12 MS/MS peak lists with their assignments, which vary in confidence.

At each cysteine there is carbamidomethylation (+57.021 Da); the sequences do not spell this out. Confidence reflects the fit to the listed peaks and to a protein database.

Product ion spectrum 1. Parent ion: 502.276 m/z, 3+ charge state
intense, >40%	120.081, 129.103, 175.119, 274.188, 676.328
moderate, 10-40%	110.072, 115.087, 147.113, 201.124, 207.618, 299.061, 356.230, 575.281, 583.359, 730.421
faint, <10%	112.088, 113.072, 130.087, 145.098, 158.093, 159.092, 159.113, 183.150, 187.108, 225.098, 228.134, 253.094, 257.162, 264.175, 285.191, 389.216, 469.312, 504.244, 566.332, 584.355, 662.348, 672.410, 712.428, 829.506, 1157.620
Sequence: KGVAINFVTADDVR
Assignment confidence: very strong
Mods: none | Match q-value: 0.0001 | From protein: ATP-dependent RNA helicase eIF4A (tif-1, Q7RV88) | Species: Neurospora crassa | Order not fixed by the main ion series: K1-V3
Matched peaks: 120.081 [imm(F)], 274.188 [y2], 175.119 [y1], 676.328 [y6], 201.124 [int. VT], 730.421 [b7], 583.359 [b6], 575.281 [y5], 356.230 [b4], 112.088 [imm(R-NH3)], 504.244 [y4], 469.312 [b5], 158.093 [y1-NH3], 566.332 [b6-NH3], 228.134 [int. IN], 389.216 [y3], 285.191 [b3], 257.162 [y2-NH3], 829.506 [b8]

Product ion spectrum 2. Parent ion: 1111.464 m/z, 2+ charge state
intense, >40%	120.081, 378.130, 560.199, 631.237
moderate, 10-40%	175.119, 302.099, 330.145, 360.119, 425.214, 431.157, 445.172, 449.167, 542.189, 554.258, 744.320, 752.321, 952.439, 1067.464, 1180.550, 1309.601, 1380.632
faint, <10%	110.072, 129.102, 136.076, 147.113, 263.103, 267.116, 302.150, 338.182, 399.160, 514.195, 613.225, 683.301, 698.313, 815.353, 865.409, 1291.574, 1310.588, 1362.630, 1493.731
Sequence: (pyro)-QAFDDAIAELDSLS(ph)EESYR
Assignment confidence: very strong
Mods: cyclisation to pyroglutamate on the N-terminus and phosphorylation on S14 | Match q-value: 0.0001 | From protein: DNA damage checkpoint protein rad24 (nfh-1, V5IRL8) | Species: Neurospora crassa | Order not fixed by the main ion series: Q1-F3, E9-S14
Matched peaks: 560.199 [b5], 631.237 [b6], 120.081 [imm(F)], 378.130 [int. FDD], 952.439 [y8-H3PO4], 1380.632 [y12-H3PO4], 175.119 [y1], 445.172 [b4], 1067.464 [y9-H3PO4], 425.214 [y3], 330.145 [b3], 1180.550 [y10-H3PO4], 752.321 [y6-H3PO4], 542.189 [b5-H2O], 449.167 [int. AFDD], 744.320 [b7], 302.099 [int. DDA], 1309.601 [y11-H3PO4], 554.258 [y4], 302.150 [a3], 263.103 [int. FD], 338.182 [y2], 613.225 [b6-H2O], 683.301 [y5], 865.409 [y7-H3PO4], 136.076 [imm(Y)], 815.353 [b8]

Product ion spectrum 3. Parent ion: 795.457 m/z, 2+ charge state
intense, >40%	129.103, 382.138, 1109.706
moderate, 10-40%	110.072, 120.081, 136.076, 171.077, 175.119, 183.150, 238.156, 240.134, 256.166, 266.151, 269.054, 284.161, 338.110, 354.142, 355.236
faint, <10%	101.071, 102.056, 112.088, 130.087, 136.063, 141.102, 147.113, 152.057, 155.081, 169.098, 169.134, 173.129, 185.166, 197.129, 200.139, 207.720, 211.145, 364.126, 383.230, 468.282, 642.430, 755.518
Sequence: S(ph)TLVPGTVLILLAGR
Assignment confidence: moderate
Other candidates: ST(ph)LVPGTVLILLAGR (very weak)
From protein: 60S ribosomal protein L6 (NCU02707, Q7SH22) | Species: Neurospora crassa
Matched peaks (top candidate): 1109.706 [y11], 382.138 [b3], 284.161 [b3-H3PO4], 175.119 [y1], 354.142 [a3], 355.236 [int. LLAG], 269.054 [b2], 171.077 [b2-H3PO4], 383.230 [b4-H3PO4], 169.134 [int. VP-CO], 155.081 [int. PG], 755.518 [y7], 364.126 [b3-H2O], 197.129 [int. VP], 112.088 [imm(R-NH3)], 642.430 [y6], 468.282 [int. PGTVL]

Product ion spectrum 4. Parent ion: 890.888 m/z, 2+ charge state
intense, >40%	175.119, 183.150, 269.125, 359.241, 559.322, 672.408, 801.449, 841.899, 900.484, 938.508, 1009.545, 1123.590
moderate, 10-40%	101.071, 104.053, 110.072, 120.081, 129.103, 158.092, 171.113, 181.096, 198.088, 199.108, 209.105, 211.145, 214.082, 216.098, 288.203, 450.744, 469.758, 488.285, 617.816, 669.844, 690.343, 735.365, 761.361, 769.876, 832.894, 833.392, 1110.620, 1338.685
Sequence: SGS(ph)MSQNAHEIAEALR
Assignment confidence: very strong
Mods: phosphorylation on S3 | From protein: ER to Golgi transporter (NCU05453, Q1K8R1) | Species: Neurospora crassa | Order not fixed by the main ion series: S1-S3, S5-Q6
Matched peaks: 938.508 [y8], 175.119 [y1], 801.449 [y7], 559.322 [y5], 672.408 [y6], 359.241 [y3], 841.899 [precursor-H3PO4^2+], 1009.545 [y9], 1123.590 [y10], 769.876 [y14-H3PO4^2+], 214.082 [b3-H3PO4], 110.072 [imm(H)], 669.844 [y12^2+], 488.285 [y4], 617.816 [y11-NH3^2+], 209.105 [int. AH], 735.365 [y13^2+], 101.071 [imm(Q)], 198.088 [int. SQ-H2O], 1338.685 [y12], 288.203 [y2], 104.053 [imm(M)], 216.098 [int. SQ], 469.758 [y8^2+], 158.092 [y1-NH3]

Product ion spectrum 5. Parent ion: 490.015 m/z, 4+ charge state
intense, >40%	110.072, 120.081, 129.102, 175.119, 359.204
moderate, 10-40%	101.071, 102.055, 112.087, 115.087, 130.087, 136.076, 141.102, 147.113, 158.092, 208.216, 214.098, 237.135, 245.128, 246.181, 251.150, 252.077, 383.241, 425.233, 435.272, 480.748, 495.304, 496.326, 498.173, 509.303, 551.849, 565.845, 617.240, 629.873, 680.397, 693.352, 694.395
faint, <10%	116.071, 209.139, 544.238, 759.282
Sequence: AASRPRPVS(ph)LIQEIPSR
Assignment confidence: weak
Other candidates: AAS(ph)RPRPVSLIQEIPSR (very weak)
From protein: DUF8035 domain-containing protein (NCU08334, Q7SGS8) | Species: Neurospora crassa
Matched peaks (top candidate): 175.119 [y1], 359.204 [y3], 509.303 [b10-H3PO4^2+], 694.395 [b13-H3PO4^2+], 115.087 [a2], 158.092 [y1-NH3], 101.071 [imm(Q)], 112.087 [imm(R-NH3)], 565.845 [b11-H3PO4^2+], 245.128 [y2-NH3], 629.873 [b12-H3PO4^2+], 102.055 [imm(E)]

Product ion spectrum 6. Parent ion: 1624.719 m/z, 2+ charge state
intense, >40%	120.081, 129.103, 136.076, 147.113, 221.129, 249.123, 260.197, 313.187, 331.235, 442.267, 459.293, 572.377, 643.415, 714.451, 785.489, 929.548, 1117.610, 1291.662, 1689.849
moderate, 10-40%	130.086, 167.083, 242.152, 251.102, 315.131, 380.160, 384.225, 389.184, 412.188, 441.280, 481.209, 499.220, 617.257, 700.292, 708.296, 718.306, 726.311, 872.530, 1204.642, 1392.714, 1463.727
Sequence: TFYSSSAFS(ph)PSSETPEATSSGMGSAAALQALK
Assignment confidence: weak
Other candidates: TFYSSSAFSPSSET(ph)PEATSSGMGSAAALQALK (very weak); TFYSSS(ph)AFSPSSETPEATSSGMGSAAALQALK (very weak); TFYSSSAFSPSS(ph)ETPEATSSGMGSAAALQALK (very weak)
From protein: DUF7721 domain-containing protein (NCU00903, Q7SCV3) | Species: Neurospora crassa
Matched peaks (top candidate): 572.377 [y5], 331.235 [y3], 249.123 [b2], 1689.849 [y18], 459.293 [y4], 643.415 [y6], 714.451 [y7], 120.081 [imm(F)], 221.129 [a2], 313.187 [int. ALQ], 136.076 [imm(Y)], 929.548 [y10], 147.113 [y1], 260.197 [y2], 1291.662 [y14], 1117.610 [y12], 442.267 [y4-NH3], 129.103 [y1-H2O], 785.489 [y8], 412.188 [b3], 441.280 [y4-H2O], 251.102 [int. YS], 384.225 [int. AALQ], 1392.714 [y15], 1204.642 [y13], 726.311 [b7-H2O], 130.086 [y1-NH3], 481.209 [b4-H2O], 499.220 [b4], 242.152 [int. LQ], 872.530 [y9]

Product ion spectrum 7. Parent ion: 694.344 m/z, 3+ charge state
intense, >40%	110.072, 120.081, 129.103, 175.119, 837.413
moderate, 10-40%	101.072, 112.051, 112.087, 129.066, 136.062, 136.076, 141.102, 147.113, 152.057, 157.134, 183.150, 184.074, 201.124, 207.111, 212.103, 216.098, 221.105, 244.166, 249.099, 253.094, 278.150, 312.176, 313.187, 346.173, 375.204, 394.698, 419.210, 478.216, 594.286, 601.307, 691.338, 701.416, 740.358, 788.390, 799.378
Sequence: KLTGY(ph)VGFANLPNQWHR
Assignment confidence: moderate
Other candidates: KLT(ph)GYVGFANLPNQWHR (very weak)
From protein: Cell division control protein 3 (NCU08297, V5IMG4) | Species: Neurospora crassa
Matched peaks (top candidate): 120.081 [imm(F)], 837.413 [y6], 110.072 [imm(H)], 175.119 [y1], 136.076 [imm(Y)], 740.358 [y5], 101.072 [imm(Q)], 419.210 [y6^2+], 375.204 [int. VGFA], 799.378 [b7], 312.176 [y2], 212.103 [int. PN], 112.087 [imm(R-NH3)]

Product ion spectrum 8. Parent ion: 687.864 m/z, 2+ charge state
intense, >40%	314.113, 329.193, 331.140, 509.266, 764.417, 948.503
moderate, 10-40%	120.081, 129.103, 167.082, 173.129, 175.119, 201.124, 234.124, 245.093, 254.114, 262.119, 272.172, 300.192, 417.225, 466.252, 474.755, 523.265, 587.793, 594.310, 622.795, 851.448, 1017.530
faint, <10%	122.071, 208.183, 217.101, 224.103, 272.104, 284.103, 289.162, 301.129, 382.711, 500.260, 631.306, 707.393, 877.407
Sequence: TVVVVGTVTDDNR
Assignment confidence: strong
Mods: none | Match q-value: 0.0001 | From protein: 60S ribosomal protein L18 (NCU03988, Q7RXJ4) | Species: Neurospora crassa | Order not fixed by the main ion series: T1-V2, G6-D11
Matched peaks: 201.124 [b2], 173.129 [a2], 300.192 [b3], 175.119 [y1], 877.407 [y8], 289.162 [y2]

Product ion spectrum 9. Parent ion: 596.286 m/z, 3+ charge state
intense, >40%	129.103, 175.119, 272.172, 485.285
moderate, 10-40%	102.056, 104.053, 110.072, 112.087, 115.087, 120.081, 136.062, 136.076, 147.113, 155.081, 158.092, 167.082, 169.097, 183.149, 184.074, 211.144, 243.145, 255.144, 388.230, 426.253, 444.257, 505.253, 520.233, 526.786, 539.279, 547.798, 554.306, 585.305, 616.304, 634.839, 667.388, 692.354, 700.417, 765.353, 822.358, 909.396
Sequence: NRTS(ph)LLLSGGSTSEER
Assignment confidence: moderate
Other candidates: NRT(ph)SLLLSGGSTSEER (very weak)
From protein: LAlv9 family protein (NCU07023, V5IMN4) | Species: Neurospora crassa
Matched peaks (top candidate): 175.119 [y1], 554.306 [b5-H3PO4], 765.353 [b6], 909.396 [y9], 822.358 [y8], 112.087 [imm(R-NH3)], 667.388 [b6-H3PO4], 158.092 [y1-NH3], 102.056 [imm(E)], 616.304 [y12-NH3^2+], 520.233 [y4]

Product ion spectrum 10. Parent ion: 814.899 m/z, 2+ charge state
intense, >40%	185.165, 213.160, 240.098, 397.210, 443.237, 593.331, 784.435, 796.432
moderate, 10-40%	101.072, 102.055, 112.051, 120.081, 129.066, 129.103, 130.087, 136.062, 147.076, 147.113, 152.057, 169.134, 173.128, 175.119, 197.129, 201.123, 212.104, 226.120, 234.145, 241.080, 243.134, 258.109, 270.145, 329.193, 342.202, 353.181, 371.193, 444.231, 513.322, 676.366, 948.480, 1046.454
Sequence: VLEQLSGQT(ph)PVYSK
Assignment confidence: weak
Other candidates: VLEQLS(ph)GQTPVYSK (weak)
From protein: Large ribosomal subunit protein uL5 (rpl-11, Q7RVN0) | Species: Neurospora crassa
Matched peaks (top candidate): 185.165 [a2], 593.331 [y5], 213.160 [b2], 397.210 [y3], 129.103 [y1-H2O], 234.145 [y2], 948.480 [y9-H3PO4], 371.193 [int. LEQ], 147.113 [y1], 676.366 [y6-H3PO4], 101.072 [imm(Q)], 102.055 [imm(E)], 1046.454 [y9], 353.181 [int. LEQ-H2O], 130.087 [y1-NH3], 342.202 [b3]

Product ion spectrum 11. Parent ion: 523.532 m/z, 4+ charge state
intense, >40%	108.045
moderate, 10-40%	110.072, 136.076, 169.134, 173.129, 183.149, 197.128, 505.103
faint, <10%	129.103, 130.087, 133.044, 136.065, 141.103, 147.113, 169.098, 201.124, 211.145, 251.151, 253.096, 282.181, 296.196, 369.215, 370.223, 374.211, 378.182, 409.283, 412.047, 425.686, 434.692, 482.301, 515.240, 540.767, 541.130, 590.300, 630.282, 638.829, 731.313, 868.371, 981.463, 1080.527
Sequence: SIAPIYGIPVVLHTDHCAK
Assignment confidence: very strong
Mods: only the fixed ones | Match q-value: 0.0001 | From protein: Fructose-bisphosphate aldolase (fba, P53444) | Species: Neurospora crassa | Order not fixed by the main ion series: S1-I2, A3-P4, Y6-I8, T14-D15, C17-A18
Matched peaks: 173.129 [a2], 136.076 [imm(Y)], 110.072 [imm(H)], 296.196 [int. PVV], 868.371 [y7], 129.103 [y1-H2O], 515.240 [y4], 201.124 [b2], 731.313 [y6], 434.692 [y7^2+], 147.113 [y1], 590.300 [y10^2+], 638.829 [y11^2+], 981.463 [y8], 540.767 [y9^2+], 282.181 [int. IAP], 374.211 [int. PIY], 130.087 [y1-NH3], 425.686 [y7-H2O^2+], 133.044 [imm(C(cam))], 482.301 [b5], 409.283 [int. IPVV], 369.215 [b4], 1080.527 [y9], 378.182 [y3]

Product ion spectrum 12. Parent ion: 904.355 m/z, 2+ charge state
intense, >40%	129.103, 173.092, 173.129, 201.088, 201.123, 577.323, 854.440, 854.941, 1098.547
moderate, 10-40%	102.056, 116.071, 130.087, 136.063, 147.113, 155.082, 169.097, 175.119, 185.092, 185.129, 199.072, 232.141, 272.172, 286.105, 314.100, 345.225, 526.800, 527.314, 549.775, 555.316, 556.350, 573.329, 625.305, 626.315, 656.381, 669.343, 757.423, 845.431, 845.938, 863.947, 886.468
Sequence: SLDS(ph)EPDETES(ph)LLGR
Assignment confidence: strong
Mods: phosphorylation on S4 and phosphorylation on S11 | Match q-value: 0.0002 | From protein: Calcium permease (NCU05360, Q1K8L3) | Species: Neurospora crassa | Order not fixed by the main ion series: S1-L2, D3-E10, S11-L12
Matched peaks: 173.129 [a2], 1098.547 [y10-H3PO4], 201.123 [b2], 232.141 [y2], 175.119 [y1], 757.423 [y7-H3PO4], 886.468 [y8-H3PO4], 345.225 [y3], 102.056 [imm(E)], 625.305 [y5], 549.775 [y10-H3PO4^2+], 656.381 [y6-H3PO4]

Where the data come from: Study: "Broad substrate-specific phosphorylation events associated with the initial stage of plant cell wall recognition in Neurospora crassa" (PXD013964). The biological material was derived from Neurospora crassa. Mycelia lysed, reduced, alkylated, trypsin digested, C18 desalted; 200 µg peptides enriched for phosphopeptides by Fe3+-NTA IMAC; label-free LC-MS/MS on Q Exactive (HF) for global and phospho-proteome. Proteolytic enzyme: trypsin.